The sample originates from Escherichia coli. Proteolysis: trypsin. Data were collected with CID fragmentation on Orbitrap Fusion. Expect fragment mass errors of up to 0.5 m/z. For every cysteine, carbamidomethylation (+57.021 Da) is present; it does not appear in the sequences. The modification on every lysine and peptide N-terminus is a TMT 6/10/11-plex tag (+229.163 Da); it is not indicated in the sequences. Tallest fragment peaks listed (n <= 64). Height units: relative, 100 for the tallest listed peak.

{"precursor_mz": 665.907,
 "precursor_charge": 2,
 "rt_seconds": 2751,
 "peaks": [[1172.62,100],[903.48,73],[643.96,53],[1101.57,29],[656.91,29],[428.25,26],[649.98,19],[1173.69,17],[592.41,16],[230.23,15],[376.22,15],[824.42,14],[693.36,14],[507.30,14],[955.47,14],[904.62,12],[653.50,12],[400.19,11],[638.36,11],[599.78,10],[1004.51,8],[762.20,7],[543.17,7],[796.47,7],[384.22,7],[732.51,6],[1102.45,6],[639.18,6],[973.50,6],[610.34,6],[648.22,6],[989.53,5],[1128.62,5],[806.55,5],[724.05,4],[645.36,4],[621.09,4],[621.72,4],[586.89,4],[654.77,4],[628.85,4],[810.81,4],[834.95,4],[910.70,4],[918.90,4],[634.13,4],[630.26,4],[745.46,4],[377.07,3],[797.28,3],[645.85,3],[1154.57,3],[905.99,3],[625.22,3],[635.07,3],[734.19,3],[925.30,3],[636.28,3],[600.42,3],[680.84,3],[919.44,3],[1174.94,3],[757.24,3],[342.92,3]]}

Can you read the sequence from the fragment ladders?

Given a precursor m/z of 665.907 and a charge of 2+, the neutral mass equals 1329.799 Da.

y series read C-terminus first; origin at water plus a proton (19.018):
y1 376.22: +357.20 = K(+229.16)
y3 693.36: +317.14 = a mass that would fit M + W
y5 903.48: +210.12 = a mass that would fit L/I + P
y6 1004.51: +101.03 = T
Spacing between the final y ion and MH+: 326.30 = P with the terminal +229.16

The b ladder begins at 1.007 (a proton) and is read from the N-terminus:
b2 428.25: +427.24 = a mass that would fit P + T, or V + V, after taking off the terminal +229.16
b4 638.36: +210.11 = a mass that would fit L/I + P
b5 824.42: +186.06 = W
b6 955.47: +131.05 = M
From: last b ion; to: whole peptide (MH+ - H2O); difference: 357.33 = K(+229.16)

Partial sequence: PT<gap 210.11>WMK.

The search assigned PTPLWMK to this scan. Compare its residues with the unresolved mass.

PL weighs 210.137, for the gap of 210.11.
Its calculated mass is 1329.788 Da, and the precursor gives 1329.799.

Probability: 0.99
Assignments:
m/z 376.22: y1
m/z 693.36: y3
m/z 903.48: y5
m/z 1004.51: y6
m/z 428.25: b2
m/z 638.36: b4
m/z 824.42: b5
m/z 955.47: b6
m/z 400.19: a2
m/z 610.34: a4
m/z 796.47: a5
m/z 507.30: y2 or b3-H2O
m/z 656.91: prec-H2O 2+
m/z 377.07: y1 isotope
m/z 904.62: y5 isotope